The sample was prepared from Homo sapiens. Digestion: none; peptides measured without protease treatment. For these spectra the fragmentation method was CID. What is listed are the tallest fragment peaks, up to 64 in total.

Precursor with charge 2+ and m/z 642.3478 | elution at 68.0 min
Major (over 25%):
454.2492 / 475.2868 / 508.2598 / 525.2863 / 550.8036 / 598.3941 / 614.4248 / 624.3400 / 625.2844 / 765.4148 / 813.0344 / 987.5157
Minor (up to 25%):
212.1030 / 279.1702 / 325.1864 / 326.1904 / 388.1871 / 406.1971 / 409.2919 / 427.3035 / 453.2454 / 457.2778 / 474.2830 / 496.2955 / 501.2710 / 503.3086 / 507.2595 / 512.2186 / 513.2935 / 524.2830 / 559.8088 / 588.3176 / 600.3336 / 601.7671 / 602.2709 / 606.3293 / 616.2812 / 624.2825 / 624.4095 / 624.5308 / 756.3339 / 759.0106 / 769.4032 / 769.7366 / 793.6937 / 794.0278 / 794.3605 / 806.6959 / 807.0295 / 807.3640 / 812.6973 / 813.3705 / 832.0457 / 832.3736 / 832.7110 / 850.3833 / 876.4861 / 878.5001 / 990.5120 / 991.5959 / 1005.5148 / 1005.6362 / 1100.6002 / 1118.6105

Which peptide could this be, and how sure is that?
EYLLKQTELF
Confidence in the match: 99%

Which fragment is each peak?
279.17 is y2+, 765.41 is y6+, 878.50 is y7+, 496.30 is y8++, 406.20 is b3+, 876.49 is b7+, 1118.61 is b9+, 559.81 is b9++, 388.19 is b3-H2O+, 501.27 is b4-H2O+, 987.52 is b8-H2O+, 1100.60 is b9-H2O+, 550.80 is b9-H2O++